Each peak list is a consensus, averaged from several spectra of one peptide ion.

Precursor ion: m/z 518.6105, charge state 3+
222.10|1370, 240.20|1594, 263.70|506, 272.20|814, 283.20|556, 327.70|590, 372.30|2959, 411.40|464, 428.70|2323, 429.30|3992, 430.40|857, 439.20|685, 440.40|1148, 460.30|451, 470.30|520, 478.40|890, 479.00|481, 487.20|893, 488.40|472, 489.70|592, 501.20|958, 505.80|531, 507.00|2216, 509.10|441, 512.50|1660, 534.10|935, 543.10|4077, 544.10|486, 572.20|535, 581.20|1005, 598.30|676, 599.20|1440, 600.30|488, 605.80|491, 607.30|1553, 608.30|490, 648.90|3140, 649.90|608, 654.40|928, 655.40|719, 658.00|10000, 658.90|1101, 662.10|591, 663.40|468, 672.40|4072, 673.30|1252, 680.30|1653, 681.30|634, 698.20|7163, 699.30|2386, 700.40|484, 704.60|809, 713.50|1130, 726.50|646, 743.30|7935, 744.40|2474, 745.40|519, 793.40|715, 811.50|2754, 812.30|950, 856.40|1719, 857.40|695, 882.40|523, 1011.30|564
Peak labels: {"y4": 429.30, "y5^2 +N": 272.20, "y6 +E": 672.40, "y7 +A": 743.30, "y7^2": 372.30, "y8 +I": 856.40, "y8^2": 428.70, "y9^2 +V": 478.40, "y11^2 +EE": 607.30, "y12^2 +T": 658.00, "b2 +E[-18.0106]K": 240.20, "b4 +TE": 470.30, "b5 +E": 599.20, "b6 +V": 698.20, "b7 +I": 811.50, "b8 +A": 882.40, "b9 +E": 1011.30, "b13^2": 704.60, "y12-18^2": 648.90, "b2-18": 222.10, "b5-18": 581.20, "b6-18": 680.30, "b7-18": 793.40, "y5 or y10^2": 543.10, "prec-18^3": 512.50, "y4+i": 430.40, "b5+i": 600.30, "y6+i": 673.30, "b6+i": 699.30, "y7+i": 744.40, "y8+i": 857.40}
Peptide: E[-18.0106]KTEEVIAENPGKK - firm
Modifications: cyclisation to pyroglutamate on E1
Share of listed intensity explained: 76%
From protein: 6-phosphogluconate dehydrogenase, decarboxylating (gnd, P00350)

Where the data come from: The sample material stems from Escherichia coli. The method of fragmentation was CID. Fragment tolerance: 0.5 m/z.